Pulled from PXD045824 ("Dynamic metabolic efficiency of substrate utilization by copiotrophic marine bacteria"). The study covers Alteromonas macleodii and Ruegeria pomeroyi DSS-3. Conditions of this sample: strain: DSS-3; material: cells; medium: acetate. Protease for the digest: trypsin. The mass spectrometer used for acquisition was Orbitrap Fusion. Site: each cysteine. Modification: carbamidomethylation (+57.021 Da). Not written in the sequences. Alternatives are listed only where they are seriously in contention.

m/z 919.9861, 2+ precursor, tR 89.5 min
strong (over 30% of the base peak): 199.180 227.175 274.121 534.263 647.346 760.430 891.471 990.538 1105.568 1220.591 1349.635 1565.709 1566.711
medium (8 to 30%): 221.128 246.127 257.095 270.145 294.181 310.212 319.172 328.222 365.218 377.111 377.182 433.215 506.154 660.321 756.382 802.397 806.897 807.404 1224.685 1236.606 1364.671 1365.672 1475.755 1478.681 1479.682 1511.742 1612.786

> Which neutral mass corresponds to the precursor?
Neutral mass = 2 × (m/z − 1.00728) = 1837.958 Da.

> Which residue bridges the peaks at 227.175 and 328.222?
The peaks are 101.047 apart, matching threonine (T) with residue mass 101.048.

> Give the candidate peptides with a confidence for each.
IITFQMNQNRVEAFK - secure, 99%

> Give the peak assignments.
1105.568 = y9, 199.180 = a2, 227.175 = b2, 1236.606 = y10, 807.404 = y13^2+ isotope, 1612.786 = y13, 328.222 = b3, 294.181 = y2, 806.897 = y13^2+, 1365.672 = y11 isotope, 1364.671 = y11, 310.212 = b3-H2O, 365.218 = y3, 377.182 = TFQ internal, 1511.742 = y12
Likely co-fragmented peptide: ICSEEDDVMLITNSGR [z=2] - 274.121 = b2, 319.172 = y3, 433.215 = y4, 534.263 = y5, 647.346 = y6, 760.430 = y7, 891.471 = y8, 990.538 = y9, 1220.591 = y11, 1349.635 = y12, 1478.681 = y13, 1565.709 = y14